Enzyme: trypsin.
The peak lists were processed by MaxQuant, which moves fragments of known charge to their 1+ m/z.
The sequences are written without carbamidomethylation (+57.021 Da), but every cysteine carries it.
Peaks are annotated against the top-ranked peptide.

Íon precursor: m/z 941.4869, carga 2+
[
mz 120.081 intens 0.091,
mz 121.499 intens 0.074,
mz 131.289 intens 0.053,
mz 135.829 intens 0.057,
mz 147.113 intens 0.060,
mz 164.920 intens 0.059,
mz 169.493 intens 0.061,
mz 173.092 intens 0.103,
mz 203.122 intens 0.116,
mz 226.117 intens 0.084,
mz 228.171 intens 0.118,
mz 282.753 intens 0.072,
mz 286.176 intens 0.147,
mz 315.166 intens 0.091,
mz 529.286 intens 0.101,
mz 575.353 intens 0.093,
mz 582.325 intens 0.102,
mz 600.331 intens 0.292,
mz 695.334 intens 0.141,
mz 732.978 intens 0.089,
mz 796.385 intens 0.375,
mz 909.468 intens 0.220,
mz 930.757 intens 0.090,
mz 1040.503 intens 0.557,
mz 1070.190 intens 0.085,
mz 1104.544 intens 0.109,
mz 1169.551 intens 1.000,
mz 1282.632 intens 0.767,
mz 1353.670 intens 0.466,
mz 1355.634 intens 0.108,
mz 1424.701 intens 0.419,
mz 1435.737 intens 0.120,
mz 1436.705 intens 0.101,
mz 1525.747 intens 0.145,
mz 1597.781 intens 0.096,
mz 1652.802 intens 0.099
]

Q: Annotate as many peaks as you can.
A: 1169.55 (y11), 1282.63 (y12), 1040.50 (y10), 1353.67 (y13), 1424.70 (y14), 796.39 (y8), 600.33 (b7), 909.47 (y9), 286.18 (b3), 1525.75 (y15), 695.33 (y7), 173.09 (b2), 582.33 (b7-H2O), 315.17 (internal ATAA)

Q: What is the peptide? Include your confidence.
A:
  TAIATAAIEMLTGTSSTSR [99%]

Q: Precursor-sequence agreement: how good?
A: theoretical_mz=941.4829; error=+4.2 ppm.

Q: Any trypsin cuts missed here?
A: No missed cleavages.

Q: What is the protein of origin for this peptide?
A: Hydroxysteroid dehydrogenase-like protein 2 (LOC118264668, A0A2H1V6V2, Spodoptera frugiperda), residues 202 to 220; number of other genes with the same peptide: 2.

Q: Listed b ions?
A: b2, b3 and b7.